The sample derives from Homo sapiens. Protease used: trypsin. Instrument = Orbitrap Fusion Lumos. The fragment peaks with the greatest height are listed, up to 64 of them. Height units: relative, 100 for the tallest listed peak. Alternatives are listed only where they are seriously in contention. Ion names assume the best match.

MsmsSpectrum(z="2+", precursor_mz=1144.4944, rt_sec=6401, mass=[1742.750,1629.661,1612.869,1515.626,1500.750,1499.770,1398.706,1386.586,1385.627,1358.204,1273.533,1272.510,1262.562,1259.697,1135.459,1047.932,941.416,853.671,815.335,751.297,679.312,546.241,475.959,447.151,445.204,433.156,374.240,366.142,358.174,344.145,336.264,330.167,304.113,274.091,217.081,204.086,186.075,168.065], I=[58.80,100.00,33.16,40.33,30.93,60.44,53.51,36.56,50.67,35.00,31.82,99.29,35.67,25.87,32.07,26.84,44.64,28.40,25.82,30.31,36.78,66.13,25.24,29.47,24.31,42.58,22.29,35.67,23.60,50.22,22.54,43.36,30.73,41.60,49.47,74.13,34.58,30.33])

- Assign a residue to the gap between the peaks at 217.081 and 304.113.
  For a gap of 87.032, the match is serine (S), with residue mass 87.032.

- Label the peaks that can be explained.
  b2 217.081, b3 304.113, int SEL 330.167, b4 433.156, b5 546.241, y5 679.312, y13(2+) 815.335, y7 941.416, y10 1272.510, y13 1629.661, y14 1742.750

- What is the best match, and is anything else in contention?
  1. SESELIDELSEDFDRSEC(+57.02)K, 0.99

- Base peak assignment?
  You are looking at y13 at m/z 1629.661, which corresponds to the last 13 residues (DELSEDFDRSECK), charge 1+.

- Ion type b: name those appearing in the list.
  b2, b3, b4 and b5.